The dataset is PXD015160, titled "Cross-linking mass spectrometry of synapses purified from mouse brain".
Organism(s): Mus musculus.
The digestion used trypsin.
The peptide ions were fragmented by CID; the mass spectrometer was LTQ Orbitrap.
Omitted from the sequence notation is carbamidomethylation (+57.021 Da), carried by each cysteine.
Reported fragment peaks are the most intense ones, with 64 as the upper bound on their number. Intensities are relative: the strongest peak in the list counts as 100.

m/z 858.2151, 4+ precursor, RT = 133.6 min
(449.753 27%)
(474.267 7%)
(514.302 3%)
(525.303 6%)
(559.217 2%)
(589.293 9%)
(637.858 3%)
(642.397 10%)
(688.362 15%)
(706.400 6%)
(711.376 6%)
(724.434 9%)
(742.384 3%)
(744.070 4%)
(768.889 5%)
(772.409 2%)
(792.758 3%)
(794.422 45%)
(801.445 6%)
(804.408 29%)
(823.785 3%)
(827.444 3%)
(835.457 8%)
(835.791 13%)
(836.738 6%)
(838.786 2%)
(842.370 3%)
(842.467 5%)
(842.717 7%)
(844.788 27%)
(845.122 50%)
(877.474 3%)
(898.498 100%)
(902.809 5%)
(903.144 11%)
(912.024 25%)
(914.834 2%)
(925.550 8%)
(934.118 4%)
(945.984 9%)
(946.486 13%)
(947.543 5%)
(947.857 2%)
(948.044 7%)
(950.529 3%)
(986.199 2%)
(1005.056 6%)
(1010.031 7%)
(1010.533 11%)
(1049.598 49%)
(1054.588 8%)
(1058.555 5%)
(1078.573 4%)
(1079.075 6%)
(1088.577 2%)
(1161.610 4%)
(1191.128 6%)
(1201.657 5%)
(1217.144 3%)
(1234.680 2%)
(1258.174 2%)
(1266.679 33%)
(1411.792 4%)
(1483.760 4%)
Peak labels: 474.267 y4, 589.293 y5 +D, 688.362 y6 +V, 801.445 y7 +L, 898.498 y8 +P, 449.753 y8 2+, 1054.588 y10 +GV, 1201.657 y11 +F, 1411.792 y13 +PI, 706.400 y13 2+, 912.024 y17 2+, 947.543 y18 2+ +A, 1005.056 y19 2+ +D, 1078.573 y20 2+ +M(ox), 1191.128 y22 2+ +PQ, 794.422 y22 3+, 827.444 y23 3+ +V, 902.809 y25 3+ +PE, 724.434 b6, 950.529 b8 +PE, 1049.598 b9 +V, 525.303 b9 2+, 637.858 b11 2+ +PQ, 711.376 b12 2+ +M(ox), 768.889 b13 2+ +D, 804.408 b14 2+ +A, 945.984 b17 2+ +PSV, 1010.031 b18 2+ +K, 1058.555 b19 2+ +P, 792.758 b21 3+ +IF, 1217.144 b22 2+ +G, 1266.679 b23 2+ +V, 844.788 b23 3+, 914.834 b25 3+ +PL, 947.857 b26 3+ +V, 986.199 b27 3+ +D, 1258.174 b23-NH3 2+, 514.302 internal PIFGV, 559.217 internal PQM(ox)DA, 845.122 b23 3+ M+1, 903.144 y25 3+ M+1, 946.486 b17 2+ M+1, 948.044 y18 2+ M+1, 1010.533 b18 2+ M+1, 1079.075 y20 2+ M+1
First choice: KKPIQEPEVPQM(ox)DAPSVKPIFGVPLVDAVER (firm)
Monoisotopic mass: 3428.8378 Da; Precursor mass error: -1.9 ppm; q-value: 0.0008